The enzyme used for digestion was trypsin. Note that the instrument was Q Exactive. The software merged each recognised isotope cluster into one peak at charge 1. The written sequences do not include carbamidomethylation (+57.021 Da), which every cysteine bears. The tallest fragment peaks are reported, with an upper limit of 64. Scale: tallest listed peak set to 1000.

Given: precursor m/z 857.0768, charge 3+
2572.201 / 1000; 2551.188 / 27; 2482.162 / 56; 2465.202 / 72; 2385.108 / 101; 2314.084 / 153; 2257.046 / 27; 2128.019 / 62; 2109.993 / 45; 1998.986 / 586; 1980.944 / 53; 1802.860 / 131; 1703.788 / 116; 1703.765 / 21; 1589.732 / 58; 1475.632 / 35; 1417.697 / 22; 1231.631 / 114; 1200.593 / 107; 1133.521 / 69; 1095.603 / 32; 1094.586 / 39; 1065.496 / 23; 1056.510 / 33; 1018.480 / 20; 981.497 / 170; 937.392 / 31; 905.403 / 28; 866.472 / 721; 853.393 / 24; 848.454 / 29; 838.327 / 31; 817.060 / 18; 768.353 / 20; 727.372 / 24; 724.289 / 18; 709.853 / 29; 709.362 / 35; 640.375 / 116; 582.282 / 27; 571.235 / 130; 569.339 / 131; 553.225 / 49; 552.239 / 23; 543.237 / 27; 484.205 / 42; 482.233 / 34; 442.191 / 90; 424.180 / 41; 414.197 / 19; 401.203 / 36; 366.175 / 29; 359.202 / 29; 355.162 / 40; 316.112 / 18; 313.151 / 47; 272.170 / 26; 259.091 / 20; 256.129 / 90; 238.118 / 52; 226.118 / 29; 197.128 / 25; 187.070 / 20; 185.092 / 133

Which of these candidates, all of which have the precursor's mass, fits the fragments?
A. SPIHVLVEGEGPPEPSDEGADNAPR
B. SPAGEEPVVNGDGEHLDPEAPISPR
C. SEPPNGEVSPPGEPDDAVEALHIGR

The answer is B.

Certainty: very high, 99%
Peak annotations: 185.092 b2+ | 187.070 int GE | 197.128 int PV | 226.118 int PAG | 238.118 b3-H2O+ | 256.129 b3+ | 259.091 int EE | 272.170 y2+ | 313.151 b4+ | 316.112 int GEE | 355.162 int PAGE | 359.202 y3+ | 366.175 int HLD | 414.197 a5+ | 424.180 b5-H2O+ | 442.191 b5+ | 484.205 int PAGEE | 543.237 a6+ | 553.225 b6-H2O+ | 569.339 y5+ | 571.235 b6+ | 582.282 int PVVNGD | 640.375 y6+ | 709.362 y13++ | 848.454 y8-H2O+ | 866.472 y8+ | 981.497 y9+ | 1094.586 y10+ | 1231.631 y11+ | 1417.697 y13+ | 1475.632 b15+ | 1589.732 y15+ | 1703.765 b17+ | 1703.788 y16+ | 1802.860 y17+ | 1980.944 y19-H2O+ | 1998.986 y19+ | 2109.993 y20-H2O+ | 2128.019 y20+ | 2257.046 y21+ | 2314.084 y22+ | 2385.108 y23+ | 2482.162 y24+